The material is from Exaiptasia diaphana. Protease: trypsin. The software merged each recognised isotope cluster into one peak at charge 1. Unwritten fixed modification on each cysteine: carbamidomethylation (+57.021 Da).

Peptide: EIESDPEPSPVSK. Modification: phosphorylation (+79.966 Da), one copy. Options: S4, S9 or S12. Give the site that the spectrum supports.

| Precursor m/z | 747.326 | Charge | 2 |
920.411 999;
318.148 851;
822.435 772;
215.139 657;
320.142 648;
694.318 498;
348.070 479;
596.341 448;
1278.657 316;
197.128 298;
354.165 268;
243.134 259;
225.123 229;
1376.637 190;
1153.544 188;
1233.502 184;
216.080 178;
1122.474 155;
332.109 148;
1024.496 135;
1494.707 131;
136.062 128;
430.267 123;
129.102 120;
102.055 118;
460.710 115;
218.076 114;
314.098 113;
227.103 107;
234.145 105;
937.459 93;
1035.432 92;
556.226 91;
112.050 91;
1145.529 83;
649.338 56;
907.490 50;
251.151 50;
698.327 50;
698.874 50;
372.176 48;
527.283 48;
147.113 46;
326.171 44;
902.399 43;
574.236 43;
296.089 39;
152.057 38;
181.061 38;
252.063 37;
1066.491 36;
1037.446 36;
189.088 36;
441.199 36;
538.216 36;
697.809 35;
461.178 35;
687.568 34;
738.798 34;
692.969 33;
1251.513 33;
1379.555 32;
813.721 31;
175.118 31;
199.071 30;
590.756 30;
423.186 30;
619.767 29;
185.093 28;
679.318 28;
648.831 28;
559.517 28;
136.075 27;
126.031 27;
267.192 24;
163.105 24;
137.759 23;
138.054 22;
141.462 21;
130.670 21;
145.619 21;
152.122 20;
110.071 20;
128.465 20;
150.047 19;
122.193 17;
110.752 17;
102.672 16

The modification sits at S9, so the peptide is EIESDPEPS[Phospho]PVSK. Localization to S9 is in line with y2+ at 234.145 and y4+ at 430.267; localization to S12 is not. Judged by y8++ at 460.710, y6+ at 694.318 and y8+ at 920.411, the fit is to S9 and not to S4.

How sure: 99%
What each peak is:
102.055  a1+
129.102  y1-H2O+
147.113  y1+
197.128  int. PV
215.139  a2+
225.123  b2-H2O+
227.103  int. PE
234.145  y2+
243.134  b2+
314.098  int. ESD-H2O
332.109  int. ESD
354.165  b3-H2O+
372.176  b3+
430.267  y4+
441.199  b4-H2O+
460.710  y8++
461.178  int. PS[Phospho]PV
556.226  b5-H2O+
574.236  b5+
596.341  y6-H3PO4+
694.318  y6+
822.435  y8-H3PO4+
902.399  y8-H2O+
920.411  y8+
937.459  y9-H3PO4+
1024.496  y10-H3PO4+
1035.432  y9+
1122.474  y10+
1153.544  y11-H3PO4+
1233.502  y11-H2O+
1251.513  y11+